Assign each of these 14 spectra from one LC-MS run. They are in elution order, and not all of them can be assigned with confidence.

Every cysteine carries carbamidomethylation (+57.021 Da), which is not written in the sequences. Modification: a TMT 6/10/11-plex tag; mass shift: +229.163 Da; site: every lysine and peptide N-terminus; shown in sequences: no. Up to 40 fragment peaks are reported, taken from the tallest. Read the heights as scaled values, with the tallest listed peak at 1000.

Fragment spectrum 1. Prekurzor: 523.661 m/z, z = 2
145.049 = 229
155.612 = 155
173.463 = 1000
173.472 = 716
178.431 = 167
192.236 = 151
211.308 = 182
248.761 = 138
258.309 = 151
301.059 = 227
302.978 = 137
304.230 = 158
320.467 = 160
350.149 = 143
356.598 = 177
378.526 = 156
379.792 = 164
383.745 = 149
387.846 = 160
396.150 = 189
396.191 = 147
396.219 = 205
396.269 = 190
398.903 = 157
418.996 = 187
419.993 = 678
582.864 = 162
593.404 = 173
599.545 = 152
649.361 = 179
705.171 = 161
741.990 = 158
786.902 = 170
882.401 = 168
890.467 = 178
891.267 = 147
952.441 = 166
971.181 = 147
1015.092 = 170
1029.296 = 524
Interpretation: no peptide assigned

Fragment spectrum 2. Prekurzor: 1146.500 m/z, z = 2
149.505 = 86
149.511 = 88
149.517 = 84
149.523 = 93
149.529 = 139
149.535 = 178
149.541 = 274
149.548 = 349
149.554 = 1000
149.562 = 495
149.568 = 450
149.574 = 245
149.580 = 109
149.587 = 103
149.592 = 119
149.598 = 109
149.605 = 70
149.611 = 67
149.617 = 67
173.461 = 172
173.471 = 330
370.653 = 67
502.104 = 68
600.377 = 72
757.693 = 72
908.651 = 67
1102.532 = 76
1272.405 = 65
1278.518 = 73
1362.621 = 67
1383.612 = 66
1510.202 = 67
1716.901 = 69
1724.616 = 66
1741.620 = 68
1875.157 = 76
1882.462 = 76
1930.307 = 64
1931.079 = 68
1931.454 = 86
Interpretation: no confident match

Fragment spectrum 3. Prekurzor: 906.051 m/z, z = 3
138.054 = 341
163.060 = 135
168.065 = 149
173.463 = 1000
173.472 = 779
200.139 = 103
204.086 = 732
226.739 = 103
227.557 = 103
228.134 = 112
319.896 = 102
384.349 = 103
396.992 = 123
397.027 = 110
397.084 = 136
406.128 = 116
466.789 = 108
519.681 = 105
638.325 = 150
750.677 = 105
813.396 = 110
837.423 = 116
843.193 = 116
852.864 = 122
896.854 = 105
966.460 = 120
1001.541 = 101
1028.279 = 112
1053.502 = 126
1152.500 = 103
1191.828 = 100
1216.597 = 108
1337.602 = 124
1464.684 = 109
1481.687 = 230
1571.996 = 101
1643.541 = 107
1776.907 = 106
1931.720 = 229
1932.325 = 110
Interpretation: unidentified

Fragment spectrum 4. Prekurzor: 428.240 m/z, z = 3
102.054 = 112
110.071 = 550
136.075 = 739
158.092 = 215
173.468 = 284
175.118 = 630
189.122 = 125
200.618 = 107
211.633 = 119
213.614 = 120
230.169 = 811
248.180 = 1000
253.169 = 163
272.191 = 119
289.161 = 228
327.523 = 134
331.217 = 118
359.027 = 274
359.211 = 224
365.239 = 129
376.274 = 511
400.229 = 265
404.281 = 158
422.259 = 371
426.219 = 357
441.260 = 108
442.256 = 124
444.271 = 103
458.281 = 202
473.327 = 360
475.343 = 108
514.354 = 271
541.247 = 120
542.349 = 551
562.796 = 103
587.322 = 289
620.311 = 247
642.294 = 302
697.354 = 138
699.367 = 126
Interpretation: AAGIVTDHGGR
Chance of being right: 95%
Modified residues: only the fixed ones; Elemental formula: C51[13C]4H92N17[15N]O17; Organism: Chaetomium thermophilum
Identified fragments: imm H 110.071; y1-NH3 158.092; y1 175.118; y4^2 213.614; whole tag 230.169; y3 289.161; y4 426.219; a4 514.354; y5 541.247; b4 542.349; y6 642.294

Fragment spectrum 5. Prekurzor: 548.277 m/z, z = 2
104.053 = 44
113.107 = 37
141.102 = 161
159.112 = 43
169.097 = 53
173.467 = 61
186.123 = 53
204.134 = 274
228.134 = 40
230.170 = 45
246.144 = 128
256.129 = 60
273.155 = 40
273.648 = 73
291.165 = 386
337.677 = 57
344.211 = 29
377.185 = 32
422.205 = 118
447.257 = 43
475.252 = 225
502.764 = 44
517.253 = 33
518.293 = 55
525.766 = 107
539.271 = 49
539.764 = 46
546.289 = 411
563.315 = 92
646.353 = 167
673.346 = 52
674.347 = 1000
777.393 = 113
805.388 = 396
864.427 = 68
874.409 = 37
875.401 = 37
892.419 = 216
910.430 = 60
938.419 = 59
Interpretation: none found

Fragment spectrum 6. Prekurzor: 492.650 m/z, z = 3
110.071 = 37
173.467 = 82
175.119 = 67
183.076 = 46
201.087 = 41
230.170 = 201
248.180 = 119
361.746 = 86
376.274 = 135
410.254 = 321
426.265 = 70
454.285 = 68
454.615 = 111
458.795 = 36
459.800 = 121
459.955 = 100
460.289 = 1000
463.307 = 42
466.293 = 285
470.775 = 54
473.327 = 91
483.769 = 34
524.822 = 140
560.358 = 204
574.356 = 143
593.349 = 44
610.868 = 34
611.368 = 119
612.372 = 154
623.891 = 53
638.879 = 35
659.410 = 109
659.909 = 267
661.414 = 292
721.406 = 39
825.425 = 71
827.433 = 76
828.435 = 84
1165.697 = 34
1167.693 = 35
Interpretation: EKAEALK
Chance of being right: 35%
Other candidates: another sequence or form (confidence 65%)
Identified fragments: whole tag 230.170; y1 376.274

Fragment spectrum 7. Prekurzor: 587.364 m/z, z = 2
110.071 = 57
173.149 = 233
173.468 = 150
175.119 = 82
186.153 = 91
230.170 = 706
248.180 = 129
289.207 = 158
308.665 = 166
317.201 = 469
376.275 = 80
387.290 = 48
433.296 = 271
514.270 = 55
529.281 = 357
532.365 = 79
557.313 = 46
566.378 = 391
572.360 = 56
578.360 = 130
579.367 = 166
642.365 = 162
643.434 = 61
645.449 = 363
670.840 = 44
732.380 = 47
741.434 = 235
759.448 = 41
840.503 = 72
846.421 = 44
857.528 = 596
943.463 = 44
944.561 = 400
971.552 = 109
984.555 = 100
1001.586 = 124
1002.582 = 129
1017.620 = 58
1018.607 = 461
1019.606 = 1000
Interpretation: no reliable match

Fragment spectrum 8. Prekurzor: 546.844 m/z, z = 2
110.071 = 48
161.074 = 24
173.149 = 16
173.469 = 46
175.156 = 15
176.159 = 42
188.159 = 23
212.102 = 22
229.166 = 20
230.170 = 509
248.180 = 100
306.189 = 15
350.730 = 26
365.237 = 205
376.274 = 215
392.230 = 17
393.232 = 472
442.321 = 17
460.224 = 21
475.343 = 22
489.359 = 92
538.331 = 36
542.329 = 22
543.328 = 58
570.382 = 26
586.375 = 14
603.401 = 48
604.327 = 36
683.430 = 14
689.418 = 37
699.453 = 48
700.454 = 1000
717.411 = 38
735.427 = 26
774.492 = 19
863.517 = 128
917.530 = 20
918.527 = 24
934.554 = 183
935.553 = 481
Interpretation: not identified

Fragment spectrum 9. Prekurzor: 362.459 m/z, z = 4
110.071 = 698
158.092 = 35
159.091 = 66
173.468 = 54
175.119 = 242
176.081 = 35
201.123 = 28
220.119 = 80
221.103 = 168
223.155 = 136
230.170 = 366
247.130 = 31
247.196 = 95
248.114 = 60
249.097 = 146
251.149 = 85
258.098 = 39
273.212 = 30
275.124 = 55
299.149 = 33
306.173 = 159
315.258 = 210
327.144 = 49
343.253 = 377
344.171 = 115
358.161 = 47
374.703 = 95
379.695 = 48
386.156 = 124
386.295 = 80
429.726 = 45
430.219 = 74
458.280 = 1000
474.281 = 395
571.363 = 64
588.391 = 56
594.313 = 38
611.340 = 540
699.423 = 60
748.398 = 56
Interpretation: LDLQHHIWR
Chance of being right: 98%
Modified residues: only the fixed ones; Elemental formula: C64[13C]4H104N19[15N]O15; Organism: Chaetomium thermophilum
Identified fragments: imm H 110.071; y1-NH3 158.092; imm W 159.091; y1 175.119; internal HI-CO 223.155; whole tag 230.170; internal HH-CO 247.130; internal HI 251.149; internal HH 275.124; y4^2 306.173; a1 315.258; b1 343.253; y2-NH3 344.171; y5^2 374.703; y6-NH3^2 430.219; b2 458.280; y3 474.281; b3 571.363; y4-NH3 594.313; y4 611.340; b4 699.423; y5 748.398

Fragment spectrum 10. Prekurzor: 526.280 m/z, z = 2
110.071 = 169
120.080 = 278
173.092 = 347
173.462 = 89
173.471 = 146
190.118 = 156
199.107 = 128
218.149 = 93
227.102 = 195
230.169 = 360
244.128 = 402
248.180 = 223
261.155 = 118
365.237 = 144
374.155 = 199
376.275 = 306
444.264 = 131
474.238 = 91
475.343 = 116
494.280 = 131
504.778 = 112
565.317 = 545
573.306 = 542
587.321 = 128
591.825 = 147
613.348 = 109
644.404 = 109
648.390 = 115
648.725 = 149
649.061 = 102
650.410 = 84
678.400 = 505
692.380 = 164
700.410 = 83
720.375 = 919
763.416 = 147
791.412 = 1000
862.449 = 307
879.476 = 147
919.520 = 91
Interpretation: no reliable match

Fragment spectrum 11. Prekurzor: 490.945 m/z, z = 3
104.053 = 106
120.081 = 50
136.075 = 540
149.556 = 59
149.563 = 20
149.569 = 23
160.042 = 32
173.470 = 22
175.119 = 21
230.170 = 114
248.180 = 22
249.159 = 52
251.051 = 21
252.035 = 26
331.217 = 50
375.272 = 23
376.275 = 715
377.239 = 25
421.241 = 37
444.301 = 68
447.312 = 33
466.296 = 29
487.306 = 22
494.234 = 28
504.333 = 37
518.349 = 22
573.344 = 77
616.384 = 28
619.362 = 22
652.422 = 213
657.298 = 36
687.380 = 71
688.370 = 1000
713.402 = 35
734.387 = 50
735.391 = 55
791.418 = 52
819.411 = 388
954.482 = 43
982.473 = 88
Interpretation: TIEDMYIK
Chance of being right: 95%
Modified residues: only the fixed ones; Elemental formula: C61[13C]8H113N11[15N]2O19S; Organism: Chaetomium thermophilum
Identified fragments: imm M 104.053; imm Y 136.075; whole tag 230.170; b1 331.217; y1 376.275; b2 444.301; b3 573.344; y3 652.422; b4 688.370; a5 791.418; b5 819.411; a6 954.482; b6 982.473

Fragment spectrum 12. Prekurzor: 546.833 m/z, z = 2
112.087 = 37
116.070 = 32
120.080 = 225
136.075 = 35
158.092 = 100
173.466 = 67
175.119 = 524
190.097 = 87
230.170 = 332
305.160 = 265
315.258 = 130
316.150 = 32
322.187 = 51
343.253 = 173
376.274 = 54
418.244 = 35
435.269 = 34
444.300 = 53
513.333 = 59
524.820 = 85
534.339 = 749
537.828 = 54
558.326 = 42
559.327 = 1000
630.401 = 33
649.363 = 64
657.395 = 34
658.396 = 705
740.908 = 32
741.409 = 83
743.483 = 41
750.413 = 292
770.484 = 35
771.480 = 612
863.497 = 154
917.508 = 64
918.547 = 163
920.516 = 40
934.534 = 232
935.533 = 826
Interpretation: ITDVIFR
Chance of being right: 95%
Modified residues: only the fixed ones; Elemental formula: C48[13C]4H86N11[15N]O13; Organism: Chaetomium thermophilum
Identified fragments: imm R-NH3 112.087; imm F 120.080; y1-NH3 158.092; y1 175.119; whole tag 230.170; y2-NH3 305.160; a1 315.258; internal TDV 316.150; y2 322.187; b1 343.253; y3-NH3 418.244; y3 435.269; b2 444.300; y4 534.339; parent-H2O^2 537.828; b3 559.327; a4 630.401; y5 649.363; b4 658.396; a5 743.483; y6 750.413; b5 771.480; b6 918.547

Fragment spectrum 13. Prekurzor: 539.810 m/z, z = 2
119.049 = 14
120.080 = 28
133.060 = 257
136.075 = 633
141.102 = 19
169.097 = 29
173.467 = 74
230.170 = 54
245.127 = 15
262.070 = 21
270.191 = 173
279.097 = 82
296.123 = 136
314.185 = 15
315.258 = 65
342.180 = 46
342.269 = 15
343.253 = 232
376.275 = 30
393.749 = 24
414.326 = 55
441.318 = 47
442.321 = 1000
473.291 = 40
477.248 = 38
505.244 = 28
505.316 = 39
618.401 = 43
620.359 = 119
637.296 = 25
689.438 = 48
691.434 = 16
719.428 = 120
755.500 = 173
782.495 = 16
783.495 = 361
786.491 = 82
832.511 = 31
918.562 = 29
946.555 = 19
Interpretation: no reliable match
Several fragments fit a peptide of similar m/z: TAAFVIPALEK [z=3] - y1 376.275; b3 473.291; y2 505.316; y3 618.401; b4 620.359; y4 689.438; b5 719.428; y5 786.491; b6 832.511

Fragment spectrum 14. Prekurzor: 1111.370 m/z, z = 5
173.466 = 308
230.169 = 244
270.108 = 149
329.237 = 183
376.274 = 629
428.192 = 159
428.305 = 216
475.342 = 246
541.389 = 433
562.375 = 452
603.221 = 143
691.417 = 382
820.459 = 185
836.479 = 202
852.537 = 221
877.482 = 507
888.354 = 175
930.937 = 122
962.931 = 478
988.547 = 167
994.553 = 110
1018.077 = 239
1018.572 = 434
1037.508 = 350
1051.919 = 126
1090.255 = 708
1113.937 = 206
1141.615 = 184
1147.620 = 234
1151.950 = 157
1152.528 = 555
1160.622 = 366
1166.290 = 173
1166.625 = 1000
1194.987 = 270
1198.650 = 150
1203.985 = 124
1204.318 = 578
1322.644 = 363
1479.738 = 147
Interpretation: no peptide assigned

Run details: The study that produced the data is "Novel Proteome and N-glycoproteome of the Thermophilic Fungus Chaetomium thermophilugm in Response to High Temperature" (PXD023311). Species sampled: Thermochaetoides thermophila. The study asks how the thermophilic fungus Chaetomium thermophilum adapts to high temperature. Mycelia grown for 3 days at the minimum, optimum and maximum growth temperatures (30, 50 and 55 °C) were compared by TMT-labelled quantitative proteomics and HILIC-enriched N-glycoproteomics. Conditions of this sample: strain: CGMCC 3.17990; material: mycelium; medium: CCM medium; time: 3 days growth; temperature: 30, 50 and 55 °C mixed in one TMT set; fraction: 1. Protease used: trypsin. The measurements used Q Exactive Plus as the mass spectrometer and HCD for fragmentation.